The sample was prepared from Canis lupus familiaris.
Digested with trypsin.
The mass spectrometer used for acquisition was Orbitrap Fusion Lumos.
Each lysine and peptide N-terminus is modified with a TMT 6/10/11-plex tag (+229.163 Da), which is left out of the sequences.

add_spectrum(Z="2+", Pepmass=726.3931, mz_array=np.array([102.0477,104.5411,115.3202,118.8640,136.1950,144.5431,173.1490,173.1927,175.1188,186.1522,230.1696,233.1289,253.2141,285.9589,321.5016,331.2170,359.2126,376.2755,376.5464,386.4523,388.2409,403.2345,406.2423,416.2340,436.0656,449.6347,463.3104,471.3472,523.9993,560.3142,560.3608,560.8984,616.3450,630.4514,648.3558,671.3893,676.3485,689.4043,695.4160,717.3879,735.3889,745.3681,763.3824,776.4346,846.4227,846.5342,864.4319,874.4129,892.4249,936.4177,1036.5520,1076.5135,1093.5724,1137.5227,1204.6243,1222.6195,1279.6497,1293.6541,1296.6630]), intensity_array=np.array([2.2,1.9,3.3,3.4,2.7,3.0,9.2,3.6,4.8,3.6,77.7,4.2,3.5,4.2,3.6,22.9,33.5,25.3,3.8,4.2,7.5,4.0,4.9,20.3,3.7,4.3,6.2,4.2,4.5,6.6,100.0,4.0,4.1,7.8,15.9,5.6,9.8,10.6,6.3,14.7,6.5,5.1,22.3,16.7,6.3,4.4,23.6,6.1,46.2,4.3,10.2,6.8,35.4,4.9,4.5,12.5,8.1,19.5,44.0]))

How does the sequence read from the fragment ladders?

Taking the precursor at m/z 726.3931 with its charge of 2+, we get a neutral mass of 1450.772 Da.

Start at 19.018 (water plus a proton) and follow the y series from the C-terminus:
y1 376.2755: +357.2577 = K(+229.16)
y2 463.3104: +87.0349 = S
y3 560.3608: +97.0504 = P
y4 689.4043: +129.0435 = E
y5 776.4346: +87.0303 = S
y7 1036.5520: +260.1174 = possibly L/I + M(+15.99), or P + Y
y8 1093.5724: +57.0204 = G
Step from the final y ion to the whole peptide (MH+): 358.21 = E with the terminal +229.16

b ladder, read from the N-terminal end, beginning with a proton (1.007):
b1 359.2126: +358.2053 = E with the terminal +229.16
b2 416.2340: +57.0214 = G
b4 676.3485: +260.1145 = possibly L/I + M(+15.99), or P + Y
b5 763.3824: +87.0339 = S
b6 892.4249: +129.0425 = E
b8 1076.5135: +184.0886 = possibly P + S
Step from the final b ion to the whole peptide (MH+ - H2O): 357.25 = K(+229.16)

What the steps support is EG(260.1145 Da)SEPSK; they leave the rest open.

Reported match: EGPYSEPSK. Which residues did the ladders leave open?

The gap of 260.1145 is PY, calculated 260.116.
The whole peptide comes to 1450.771 Da, against 1450.772 measured.

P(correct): 99%
Fragment assignments: 376.2755 is y1; 463.3104 is y2; 560.3608 is y3; 689.4043 is y4; 776.4346 is y5; 1036.5520 is y7; 1093.5724 is y8; 359.2126 is b1; 416.2340 is b2; 676.3485 is b4; 763.3824 is b5; 892.4249 is b6; 1076.5135 is b8; 671.3893 is y4-H2O; 745.3681 is b5-H2O; 874.4129 is b6-H2O; 331.2170 is a1; 388.2409 is a2; 648.3558 is a4; 735.3889 is a5; 864.4319 is a6; 717.3879 is precursor-H2O++; 230.1696 is cleaved tag